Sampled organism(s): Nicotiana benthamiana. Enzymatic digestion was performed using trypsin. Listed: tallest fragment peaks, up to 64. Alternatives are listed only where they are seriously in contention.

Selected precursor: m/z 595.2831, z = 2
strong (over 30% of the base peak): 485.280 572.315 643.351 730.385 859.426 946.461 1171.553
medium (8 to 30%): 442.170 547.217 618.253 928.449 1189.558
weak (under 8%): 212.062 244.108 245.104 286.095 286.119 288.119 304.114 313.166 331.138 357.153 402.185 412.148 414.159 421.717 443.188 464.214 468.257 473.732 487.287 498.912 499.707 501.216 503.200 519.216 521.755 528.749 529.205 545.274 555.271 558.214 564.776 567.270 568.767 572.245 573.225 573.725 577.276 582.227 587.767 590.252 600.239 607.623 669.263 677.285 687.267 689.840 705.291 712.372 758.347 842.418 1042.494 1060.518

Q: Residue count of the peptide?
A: 11 amino acid residues.

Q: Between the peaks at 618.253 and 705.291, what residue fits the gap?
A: Here the gap is 87.038, a match for serine (S) with its residue mass of 87.032.

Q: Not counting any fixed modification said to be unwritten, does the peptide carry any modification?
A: The answer is no.

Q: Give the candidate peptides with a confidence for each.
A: GWSESASPNVR [firm]

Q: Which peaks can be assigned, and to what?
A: 244.11 [b2], 288.12 [ESA internal], 304.11 [SES internal], 331.14 [b3], 442.17 [b4-H2O], 468.26 [y4-NH3], 473.73 [y9(2+)], 485.28 [y4], 519.22 [a5], 529.21 [b5-H2O], 547.22 [b5], 572.32 [y5], 600.24 [b6-H2O], 618.25 [b6], 643.35 [y6], 677.29 [a7], 687.27 [b7-H2O], 705.29 [b7], 712.37 [y7-H2O], 730.39 [y7], 859.43 [y8], 928.45 [y9-H2O], 946.46 [y9], 1189.56 [precursor]

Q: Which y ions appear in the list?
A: y4, y5, y6, y7, y8 and y9.

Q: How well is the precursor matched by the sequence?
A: The calculated m/z comes out at 595.2835, for an error of -0.6 ppm.

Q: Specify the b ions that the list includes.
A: b2, b3, b5, b6 and b7.